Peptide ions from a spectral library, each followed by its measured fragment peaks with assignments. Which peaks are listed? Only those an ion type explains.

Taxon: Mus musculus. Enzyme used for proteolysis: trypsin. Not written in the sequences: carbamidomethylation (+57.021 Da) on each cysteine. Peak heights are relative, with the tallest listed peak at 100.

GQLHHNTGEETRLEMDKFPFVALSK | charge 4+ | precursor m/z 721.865
m/z: 761.459; Int: 100 <y7>
m/z: 120.081; Int: 73 <imm F>
m/z: 129.102; Int: 70 <y1-H2O>
m/z: 381.231; Int: 68 <y7++>
m/z: 924.919; Int: 50 <b16++>
m/z: 988.968; Int: 37 <b17++>
m/z: 708.669; Int: 26 <b18+++>
m/z: 245.128; Int: 21 <int. FP>
m/z: 147.113; Int: 21 <y1>
m/z: 186.087; Int: 21 <b2>
m/z: 110.072; Int: 20 <imm H>
m/z: 217.134; Int: 20 <int. FP-CO>
m/z: 415.234; Int: 19 <int. PFVA>
m/z: 234.145; Int: 19 <y2>
m/z: 418.266; Int: 17 <y4>
m/z: 436.231; Int: 17 <b4>
m/z: 344.199; Int: 15 <int. PFV>
m/z: 801.886; Int: 14 <b14++>
m/z: 1053.493; Int: 14 <b18-H2O++>
m/z: 867.404; Int: 12 <b15++>
m/z: 454.766; Int: 11 <y8++>
m/z: 130.086; Int: 11 <y1-NH3>
m/z: 528.321; Int: 11 <int. PFVAL>
m/z: 817.417; Int: 10 <y21+++ iso1>
m/z: 573.291; Int: 10 <b5>
m/z: 908.525; Int: 10 <y8>
m/z: 347.229; Int: 10 <y3>
m/z: 1062.497; Int: 9 <b18++>
m/z: 201.123; Int: 9 <y4-NH3++>
m/z: 916.403; Int: 8 <b16-NH3++>
m/z: 408.236; Int: 8 <a4>
m/z: 717.611; Int: 7 <prec-NH3++++>
m/z: 545.292; Int: 7 <a5>
m/z: 169.061; Int: 7 <b2-NH3>
m/z: 980.454; Int: 7 <b17-NH3++>
m/z: 1184.551; Int: 6 <b20++>
m/z: 244.128; Int: 6 <int. DK>
m/z: 817.079; Int: 6 <y21+++>
m/z: 687.330; Int: 6 <b6>
m/z: 251.149; Int: 6 <int. LH>
m/z: 216.134; Int: 5 <y2-H2O>
Posterior probability: 99%

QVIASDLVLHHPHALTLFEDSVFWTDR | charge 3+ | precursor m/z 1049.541
m/z: 200.139; Int: 100 <a2>
m/z: 228.134; Int: 72 <b2>
m/z: 175.119; Int: 40 <y1>
m/z: 910.440; Int: 38 <y7>
m/z: 1460.246; Int: 34 <y25++>
m/z: 1403.703; Int: 32 <y24++>
m/z: 1933.953; Int: 32 <y16>
m/z: 1301.581; Int: 32 <y10>
m/z: 324.191; Int: 26 <b3-NH3>
m/z: 210.124; Int: 26 <b2-H2O>
m/z: 235.119; Int: 25 <int. HP>
m/z: 341.219; Int: 23 <b3>
m/z: 1515.715; Int: 23 <y12>
m/z: 1368.185; Int: 21 <y23++>
m/z: 1043.537; Int: 20 <prec-H2O+++>
m/z: 110.072; Int: 20 <imm H>
m/z: 1154.512; Int: 20 <y9>
m/z: 1025.473; Int: 19 <y8>
m/z: 967.474; Int: 17 <y16++>
m/z: 323.207; Int: 17 <b3-H2O>
m/z: 395.229; Int: 15 <b4-NH3>
m/z: 1414.664; Int: 15 <y11>
m/z: 1027.001; Int: 15 <y17-H2O++>
m/z: 724.338; Int: 14 <y5>
m/z: 1104.537; Int: 14 <y18++>
m/z: 1267.156; Int: 13 <y21++>
m/z: 1161.087; Int: 13 <y19++>
m/z: 1628.796; Int: 12 <y13>
m/z: 597.289; Int: 12 <b6-NH3>
m/z: 1210.618; Int: 12 <y20++>
m/z: 275.125; Int: 12 <int. HH>
m/z: 1699.836; Int: 11 <y14>
m/z: 388.209; Int: 10 <int. LHH>
m/z: 1324.665; Int: 10 <y22++>
m/z: 715.882; Int: 10 <b13-NH3++>
m/z: 808.456; Int: 10 <b8-H2O>
m/z: 577.274; Int: 10 <y4>
m/z: 807.943; Int: 10 <b15-NH3++>
m/z: 918.950; Int: 9 <y15++>
m/z: 596.305; Int: 9 <b6-H2O>
m/z: 751.403; Int: 9 <b14-NH3++>
m/z: 101.071; Int: 8 <a1>
m/z: 387.188; Int: 8 <int. IASD>
m/z: 1196.649; Int: 8 <b11-NH3>
m/z: 1036.004; Int: 8 <y17++>
m/z: 1059.588; Int: 8 <b10-NH3>
m/z: 120.081; Int: 8 <imm F>
m/z: 394.246; Int: 8 <b4-H2O>
Posterior probability: 99%

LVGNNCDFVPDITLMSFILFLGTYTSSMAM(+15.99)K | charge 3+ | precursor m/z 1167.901
m/z: 1019.461; Int: 100 <b9>
m/z: 1092.469; Int: 91 <y10>
m/z: 120.081; Int: 50 <imm F>
m/z: 1028.472; Int: 43 <y10-CH4SO>
m/z: 1002.434; Int: 36 <b9-NH3>
m/z: 427.219; Int: 26 <int. PDIT>
m/z: 1205.560; Int: 25 <y11>
m/z: 365.185; Int: 24 <y3>
m/z: 1352.626; Int: 24 <y12>
m/z: 670.288; Int: 23 <y6>
m/z: 1035.449; Int: 21 <y9>
m/z: 1465.694; Int: 20 <y13>
m/z: 1344.611; Int: 18 <b12>
m/z: 1427.652; Int: 17 <b13-H2O>
m/z: 934.396; Int: 17 <y8>
m/z: 294.148; Int: 16 <y2>
m/z: 583.254; Int: 16 <y5>
m/z: 920.405; Int: 16 <b8>
m/z: 707.336; Int: 15 <y7-CH4SO>
m/z: 233.163; Int: 14 <int. FI-CO>
m/z: 1445.672; Int: 13 <b13>
m/z: 1288.626; Int: 12 <y12-CH4SO>
m/z: 147.113; Int: 12 <y1>
m/z: 1558.765; Int: 12 <b14>
m/z: 261.158; Int: 12 <int. FI>
m/z: 496.227; Int: 12 <y4>
m/z: 1231.532; Int: 12 <b11>
m/z: 213.089; Int: 11 <int. PD>
m/z: 130.086; Int: 11 <y1-NH3>
m/z: 606.290; Int: 11 <y6-CH4SO>
Posterior probability: 99%